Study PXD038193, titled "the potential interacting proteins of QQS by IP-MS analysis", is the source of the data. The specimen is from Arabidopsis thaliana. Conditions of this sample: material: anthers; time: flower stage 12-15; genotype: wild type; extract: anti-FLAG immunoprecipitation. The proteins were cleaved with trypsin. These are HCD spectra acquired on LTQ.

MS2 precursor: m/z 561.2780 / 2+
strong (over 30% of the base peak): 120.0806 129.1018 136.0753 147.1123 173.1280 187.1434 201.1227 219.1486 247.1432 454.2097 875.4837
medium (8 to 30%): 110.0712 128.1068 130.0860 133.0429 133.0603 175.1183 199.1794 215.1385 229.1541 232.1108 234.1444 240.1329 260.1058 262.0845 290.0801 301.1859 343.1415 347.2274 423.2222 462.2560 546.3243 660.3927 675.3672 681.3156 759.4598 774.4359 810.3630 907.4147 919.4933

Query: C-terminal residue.
Arginine, R.

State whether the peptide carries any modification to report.
None.

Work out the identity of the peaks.
y1: 175.1183
y5: 681.3156
y6: 810.3630
y7: 907.4147
y7^2+: 454.2097
b2: 215.1385
b4-H2O: 423.2222
a2: 187.1434
Imm-Y: 136.0753

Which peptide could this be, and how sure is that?
TLPEDYVER, confident

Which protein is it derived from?
Phenylalanine--tRNA ligase alpha subunit, cytoplasmic (At4g39280, Q9T034), residues 276 to 284.